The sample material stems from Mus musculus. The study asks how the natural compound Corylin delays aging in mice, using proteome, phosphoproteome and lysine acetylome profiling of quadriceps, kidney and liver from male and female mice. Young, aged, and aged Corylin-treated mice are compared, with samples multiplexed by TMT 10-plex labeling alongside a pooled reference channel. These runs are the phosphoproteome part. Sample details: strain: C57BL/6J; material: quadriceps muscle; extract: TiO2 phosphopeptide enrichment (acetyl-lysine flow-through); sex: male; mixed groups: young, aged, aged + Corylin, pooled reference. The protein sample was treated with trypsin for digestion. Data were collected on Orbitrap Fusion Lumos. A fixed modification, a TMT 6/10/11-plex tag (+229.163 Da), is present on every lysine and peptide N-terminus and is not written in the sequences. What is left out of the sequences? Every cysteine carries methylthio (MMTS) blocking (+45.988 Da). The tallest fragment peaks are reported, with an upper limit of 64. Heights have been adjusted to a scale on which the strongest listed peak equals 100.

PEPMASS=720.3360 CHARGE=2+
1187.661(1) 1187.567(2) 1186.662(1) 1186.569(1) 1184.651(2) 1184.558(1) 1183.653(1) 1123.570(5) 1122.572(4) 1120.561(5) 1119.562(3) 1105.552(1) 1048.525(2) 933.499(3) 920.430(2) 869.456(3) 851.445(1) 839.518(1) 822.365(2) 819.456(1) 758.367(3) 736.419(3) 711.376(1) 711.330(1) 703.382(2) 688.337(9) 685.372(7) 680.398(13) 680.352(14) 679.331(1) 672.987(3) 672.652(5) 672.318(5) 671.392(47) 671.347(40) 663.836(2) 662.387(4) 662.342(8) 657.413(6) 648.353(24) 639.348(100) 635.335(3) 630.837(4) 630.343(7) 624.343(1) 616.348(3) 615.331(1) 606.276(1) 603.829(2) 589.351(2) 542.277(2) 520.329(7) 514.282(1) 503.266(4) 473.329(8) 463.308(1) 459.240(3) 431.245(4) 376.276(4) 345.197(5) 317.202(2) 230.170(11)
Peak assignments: 376.276 = y1; 463.308 = y2; 520.329 = y3; 345.197 = b1; 459.240 = b2; 606.276 = b3; 589.351 = y4-H3PO4; 736.419 = y5-H3PO4; 542.277 = b3-CH4SO; 822.365 = b5-H3PO4; 317.202 = a1; 431.245 = a2; 671.347 = precursor-H3PO4^2; 688.337 = precursor-CH4SO^2; 711.330 = precursor-H2O^2; 230.170 = whole tag
Candidate: DNM(ox)FS(ph)GSK (0.99)
Modifications: oxidation on M3 and phosphorylation on S5
Molecular formula: C52[13C]8H97N12[15N]2O22PS
Error: +0.4 ppm
Matched intensity: 23%
Cleavages seen: 6 of 7
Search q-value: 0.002
Order taken from the database: F4-S5